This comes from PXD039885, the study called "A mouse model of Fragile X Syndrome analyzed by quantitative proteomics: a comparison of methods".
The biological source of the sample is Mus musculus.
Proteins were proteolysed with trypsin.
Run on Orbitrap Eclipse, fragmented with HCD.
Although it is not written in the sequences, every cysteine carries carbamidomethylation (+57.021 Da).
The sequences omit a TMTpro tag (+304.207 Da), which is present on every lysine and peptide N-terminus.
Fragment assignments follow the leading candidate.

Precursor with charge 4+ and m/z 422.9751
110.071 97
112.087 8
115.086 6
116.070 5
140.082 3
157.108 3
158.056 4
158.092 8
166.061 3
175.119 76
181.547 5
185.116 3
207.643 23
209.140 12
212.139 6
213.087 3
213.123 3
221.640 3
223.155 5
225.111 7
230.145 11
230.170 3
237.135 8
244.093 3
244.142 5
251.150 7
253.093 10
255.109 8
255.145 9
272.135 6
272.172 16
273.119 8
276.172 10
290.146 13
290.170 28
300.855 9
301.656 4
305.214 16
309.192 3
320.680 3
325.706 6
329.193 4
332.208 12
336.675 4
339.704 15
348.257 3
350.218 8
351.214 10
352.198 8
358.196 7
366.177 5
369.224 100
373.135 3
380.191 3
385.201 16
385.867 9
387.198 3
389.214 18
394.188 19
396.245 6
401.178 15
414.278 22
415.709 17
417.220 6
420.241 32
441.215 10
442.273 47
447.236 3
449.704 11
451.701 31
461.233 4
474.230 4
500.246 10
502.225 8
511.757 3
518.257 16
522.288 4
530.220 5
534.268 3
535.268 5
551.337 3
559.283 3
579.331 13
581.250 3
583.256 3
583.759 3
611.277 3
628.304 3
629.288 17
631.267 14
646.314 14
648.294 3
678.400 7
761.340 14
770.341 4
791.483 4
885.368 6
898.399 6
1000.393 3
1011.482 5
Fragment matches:
175.119 → y1
290.146 → y2
389.214 → y3
518.257 → y4
646.314 → y5
761.340 → y6
898.399 → y7
449.704 → y7++
1011.482 → y8
442.273 → b1
221.640 → b1++
579.331 → b2
290.170 → b2++
678.400 → b3
339.704 → b3++
791.483 → b4
396.245 → b4++
522.288 → b6++
157.108 → y1-H2O
158.092 → y1-NH3
272.135 → y2-H2O
273.119 → y2-NH3
500.246 → y4-H2O
628.304 → y5-H2O
629.288 → y5-NH3
414.278 → a1
551.337 → a2
209.140 → int HV-CO
223.155 → int LH-CO
237.135 → int HV
244.093 → int DQ
251.150 → int LH
253.093 → int HD
350.218 → int HVL
366.177 → int LHD
373.135 → int DQE
110.071 → Imm-H
112.087 → Imm-R-NH3
305.214 → whole tag
ID: HHVLHDQEVDR
P(correct): 99%
Runners-up: none in contention
Precursor error: -0.1 ppm
Intensity explained: 51%
Source protein: 2-oxoglutarate dehydrogenase-like, mitochondrial (Ogdhl, E9Q7L0)
Taxon: Mus musculus